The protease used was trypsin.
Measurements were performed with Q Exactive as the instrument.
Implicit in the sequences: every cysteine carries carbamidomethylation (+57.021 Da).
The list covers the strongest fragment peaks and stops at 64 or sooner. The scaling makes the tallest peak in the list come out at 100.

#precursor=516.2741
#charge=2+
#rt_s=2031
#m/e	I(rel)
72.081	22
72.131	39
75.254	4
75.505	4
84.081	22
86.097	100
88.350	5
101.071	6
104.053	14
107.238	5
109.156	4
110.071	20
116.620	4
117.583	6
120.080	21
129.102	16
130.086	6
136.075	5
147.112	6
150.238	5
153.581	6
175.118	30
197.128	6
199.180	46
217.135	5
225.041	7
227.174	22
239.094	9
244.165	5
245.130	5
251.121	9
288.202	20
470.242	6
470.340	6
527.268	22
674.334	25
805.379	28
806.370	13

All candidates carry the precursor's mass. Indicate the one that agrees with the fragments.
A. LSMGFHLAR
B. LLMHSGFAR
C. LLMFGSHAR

Candidate C: LLMFGSHAR.

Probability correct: 0.99
What each peak is:
| m/z | ion |
|---|---|
| 175.118 | y1 |
| 470.242 | y4 |
| 527.268 | y5 |
| 674.334 | y6 |
| 805.379 | y7 |
| 227.174 | b2 |
| 199.180 | a2 |
| 217.135 | internal LM-CO |
| 245.130 | internal LM |
| 86.097 | Imm-L/I |
| 104.053 | Imm-M |
| 110.071 | Imm-H |
| 120.080 | Imm-F |